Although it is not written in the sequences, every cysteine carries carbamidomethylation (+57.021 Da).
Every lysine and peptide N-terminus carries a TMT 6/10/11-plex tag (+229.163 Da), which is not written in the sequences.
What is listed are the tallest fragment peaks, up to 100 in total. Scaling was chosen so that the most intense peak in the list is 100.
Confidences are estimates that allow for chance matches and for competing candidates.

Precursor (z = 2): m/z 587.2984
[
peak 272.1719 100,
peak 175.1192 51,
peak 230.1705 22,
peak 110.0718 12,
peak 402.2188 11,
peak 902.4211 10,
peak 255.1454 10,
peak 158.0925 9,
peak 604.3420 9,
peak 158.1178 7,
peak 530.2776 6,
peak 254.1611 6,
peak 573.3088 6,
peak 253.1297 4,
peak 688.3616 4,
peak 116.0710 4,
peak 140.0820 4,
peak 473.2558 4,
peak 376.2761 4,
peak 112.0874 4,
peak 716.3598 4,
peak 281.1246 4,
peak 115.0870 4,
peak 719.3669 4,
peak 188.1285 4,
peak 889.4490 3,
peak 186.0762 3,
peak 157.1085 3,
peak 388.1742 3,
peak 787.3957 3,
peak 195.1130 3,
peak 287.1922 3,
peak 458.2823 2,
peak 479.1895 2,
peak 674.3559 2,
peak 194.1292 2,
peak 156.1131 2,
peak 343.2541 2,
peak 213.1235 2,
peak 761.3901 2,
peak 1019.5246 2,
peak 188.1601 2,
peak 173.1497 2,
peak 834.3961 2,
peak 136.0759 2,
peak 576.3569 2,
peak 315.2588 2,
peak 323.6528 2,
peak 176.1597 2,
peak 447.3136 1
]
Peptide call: GDAGWADPR 99%
PTMs: only the fixed ones
Explained intensity: 69%
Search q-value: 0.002
Organism: Mus musculus
Residues whose order the peaks leave open: none
Annotation: 112.0874 imm R-NH3, 157.1085 y1-H2O+, 158.0925 y1-NH3+, 175.1192 y1+, 230.1705 whole tag, 254.1611 y2-H2O+, 255.1454 y2-NH3+, 272.1719 y2+, 287.1922 b1+, 402.2188 b2+, 473.2558 b3+, 530.2776 b4+, 688.3616 a5+, 716.3598 b5+, 787.3957 b6+, 902.4211 b7+

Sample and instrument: The sample originates from Mus musculus. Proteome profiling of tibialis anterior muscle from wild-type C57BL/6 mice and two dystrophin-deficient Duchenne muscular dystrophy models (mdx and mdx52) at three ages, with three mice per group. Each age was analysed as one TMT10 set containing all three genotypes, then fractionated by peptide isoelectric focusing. Sample details: strain: C57BL/6 background; material: tibialis anterior muscle; health: mixed: healthy and Duchenne muscular dystrophy models; multiplexed genotypes: wild type, mdx, mdx52 (3 mice each); fraction: IEF fraction 18. For digestion, trypsin was used. Instrument: Q Exactive (fragmentation by HCD).